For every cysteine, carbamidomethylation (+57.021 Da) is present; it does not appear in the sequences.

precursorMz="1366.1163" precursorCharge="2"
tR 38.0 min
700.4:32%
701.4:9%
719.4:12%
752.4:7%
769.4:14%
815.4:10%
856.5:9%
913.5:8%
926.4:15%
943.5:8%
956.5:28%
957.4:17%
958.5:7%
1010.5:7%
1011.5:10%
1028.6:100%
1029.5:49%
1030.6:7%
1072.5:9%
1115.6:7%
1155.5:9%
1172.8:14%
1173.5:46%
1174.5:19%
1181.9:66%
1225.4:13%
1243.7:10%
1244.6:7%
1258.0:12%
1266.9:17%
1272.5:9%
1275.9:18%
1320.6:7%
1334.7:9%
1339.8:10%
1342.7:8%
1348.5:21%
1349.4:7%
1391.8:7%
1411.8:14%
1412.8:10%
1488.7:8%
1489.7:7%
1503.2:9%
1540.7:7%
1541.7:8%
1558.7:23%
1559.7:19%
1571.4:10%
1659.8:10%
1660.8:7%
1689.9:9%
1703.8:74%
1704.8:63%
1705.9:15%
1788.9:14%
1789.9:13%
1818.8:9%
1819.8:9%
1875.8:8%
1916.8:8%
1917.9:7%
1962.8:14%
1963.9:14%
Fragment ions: b10 at 1028.6; y15 at 1703.8; b22++ at 1181.9; y15 isotope at 1704.8; b10 isotope at 1029.5; y10 at 1173.5; y6 at 700.4; b15 at 1558.7; y10 isotope at 1174.5; b15 isotope at 1559.7; y8-NH3 at 926.4; y18 isotope at 1963.9; b7 at 769.4; y18 at 1962.8; b17 at 1788.9; b17 isotope at 1789.9; y7 at 815.4; b16 at 1659.8; b10-NH3 at 1011.5; b12 at 1243.7; b8 at 856.5; y16 at 1818.8; y6 isotope at 701.4; y11 at 1272.5; y9 at 1072.5; y16 isotope at 1819.8; y10-H2O at 1155.5; y8 at 943.5; b15-NH3 at 1541.7; y17 at 1875.8; b9 at 913.5; b18 at 1916.8; y13 at 1488.7; b11 at 1115.6; y13 isotope at 1489.7; b15-H2O at 1540.7; b12 isotope at 1244.6; b18 isotope at 1917.9; b10-H2O at 1010.5; b16 isotope at 1660.8; b7-NH3 at 752.4
Likeliest peptide: KVDNALQSGN[Deamidated]SQESVTEQDSKDSTY
Posterior probability: 99%
Intensity explained: 73%; Bond coverage: 13 of 24; Order not fixed by the main ion series: K1-Q7, E13-S14, S20-D22, S23-Y25

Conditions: The sample was sourced from Homo sapiens. Recorded for this sample: method: Orbitrap Fusion Lumos, chymotrypsin digest, CID. For digestion, chymotrypsin was used. Fragmentation mode: CID. MS2 resolution: low (0.5 m/z tolerance).